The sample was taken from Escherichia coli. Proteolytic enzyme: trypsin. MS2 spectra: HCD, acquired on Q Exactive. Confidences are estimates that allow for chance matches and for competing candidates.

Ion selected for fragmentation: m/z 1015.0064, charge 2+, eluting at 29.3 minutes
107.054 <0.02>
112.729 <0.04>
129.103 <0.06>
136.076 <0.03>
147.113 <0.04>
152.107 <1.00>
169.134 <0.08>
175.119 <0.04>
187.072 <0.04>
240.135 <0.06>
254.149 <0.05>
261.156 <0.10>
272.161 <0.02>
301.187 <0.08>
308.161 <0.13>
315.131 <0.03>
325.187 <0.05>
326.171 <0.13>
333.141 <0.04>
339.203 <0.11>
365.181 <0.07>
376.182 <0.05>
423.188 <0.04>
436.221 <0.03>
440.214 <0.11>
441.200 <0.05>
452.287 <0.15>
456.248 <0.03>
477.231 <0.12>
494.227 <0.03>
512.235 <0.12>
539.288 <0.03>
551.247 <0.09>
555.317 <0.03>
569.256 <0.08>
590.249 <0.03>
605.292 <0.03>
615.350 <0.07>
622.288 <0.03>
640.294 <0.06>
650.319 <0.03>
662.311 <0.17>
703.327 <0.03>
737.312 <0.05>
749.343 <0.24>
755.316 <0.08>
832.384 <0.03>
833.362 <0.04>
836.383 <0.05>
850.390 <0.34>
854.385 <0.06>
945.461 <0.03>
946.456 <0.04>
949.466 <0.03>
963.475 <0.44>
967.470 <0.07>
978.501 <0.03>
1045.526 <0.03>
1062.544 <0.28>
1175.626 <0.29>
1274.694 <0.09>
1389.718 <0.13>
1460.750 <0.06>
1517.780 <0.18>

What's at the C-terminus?
Lysine (K).

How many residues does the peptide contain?
The peptide has 19 residues.

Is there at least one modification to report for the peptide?
Yes; crotonylation on K4.

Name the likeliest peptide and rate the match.
ADEK(+68.03)GADVLVLTSGQTDNK - high, 99%

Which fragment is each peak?
  147.113 y1+
  261.156 y2+
  376.182 y3+
  477.231 y4+
  605.292 y5+
  662.311 y6+
  749.343 y7+
  850.390 y8+
  963.475 y9+
  1062.544 y10+
  1175.626 y11+
  1274.694 y12+
  1389.718 y13+
  1460.750 y14+
  1517.780 y15+
  187.072 b2+
  512.235 b4+
  569.256 b5+
  640.294 b6+
  755.316 b7+
  854.385 b8+
  967.470 b9+
  129.103 y1-H2O+
  832.384 y8-H2O+
  833.362 y8-NH3+
  945.461 y9-H2O+
  946.456 y9-NH3+
  1045.526 y10-NH3+
  494.227 b4-H2O+
  551.247 b5-H2O+
  622.288 b6-H2O+
  737.312 b7-H2O+
  836.383 b8-H2O+
  949.466 b9-H2O+
  254.149 K(+68.03)G internal
  308.161 EK(+68.03)-H2O internal
  325.187 K(+68.03)GA internal
  326.171 EK(+68.03) internal
  423.188 DEK(+68.03)-H2O internal
  440.214 K(+68.03)GAD internal
  441.200 DEK(+68.03) internal

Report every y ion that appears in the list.
y1, y2, y3, y4, y5, y6, y7, y8, y9, y10, y11, y12, y13, y14 and y15.

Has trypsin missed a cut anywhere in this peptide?
None were missed.